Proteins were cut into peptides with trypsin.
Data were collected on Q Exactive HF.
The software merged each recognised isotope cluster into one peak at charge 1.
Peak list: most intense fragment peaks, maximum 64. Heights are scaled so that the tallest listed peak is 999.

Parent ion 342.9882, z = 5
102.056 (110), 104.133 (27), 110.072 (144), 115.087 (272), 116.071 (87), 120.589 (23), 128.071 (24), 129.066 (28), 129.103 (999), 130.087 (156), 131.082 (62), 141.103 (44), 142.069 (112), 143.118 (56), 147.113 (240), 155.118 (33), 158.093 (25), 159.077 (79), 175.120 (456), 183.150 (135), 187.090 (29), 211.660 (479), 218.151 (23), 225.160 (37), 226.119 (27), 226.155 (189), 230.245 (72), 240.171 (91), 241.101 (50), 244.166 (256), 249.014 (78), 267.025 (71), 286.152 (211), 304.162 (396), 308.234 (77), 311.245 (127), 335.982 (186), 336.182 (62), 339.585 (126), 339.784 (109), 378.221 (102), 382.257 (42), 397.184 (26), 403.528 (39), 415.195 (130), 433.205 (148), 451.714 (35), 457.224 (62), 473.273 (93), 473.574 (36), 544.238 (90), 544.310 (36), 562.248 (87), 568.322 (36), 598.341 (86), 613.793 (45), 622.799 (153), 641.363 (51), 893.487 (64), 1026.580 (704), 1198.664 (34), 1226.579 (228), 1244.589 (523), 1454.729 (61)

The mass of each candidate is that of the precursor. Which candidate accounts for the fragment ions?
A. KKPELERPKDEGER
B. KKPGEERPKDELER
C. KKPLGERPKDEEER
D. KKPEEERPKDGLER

C
Count of matched b and y ions: 4 for A, 4 for B, 9 for C and 4 for D.

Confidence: confident
Peak annotations: Imm-E (102.056) | b_2-NH3 2+ (120.589) | b_2 2+ (129.103) | y_1-NH3 (158.093) | y_1 (175.120) | KP internal (226.155) | b_2-NH3 (240.171) | y_2-H2O (286.152) | y_2 (304.162) | parent-NH3 5+ (339.585) | parent-NH3 5+ iso1 (339.784) | RPK internal (382.257) | y_3-H2O (415.195) | y_3 (433.205) | y_7 2+ (451.714) | y_4-H2O (544.238) | y_4 (562.248) | y_10-H2O 2+ (613.793) | y_10 2+ (622.799) | y_10-H2O (1226.579) | y_10 (1244.589) | y_12 (1454.729)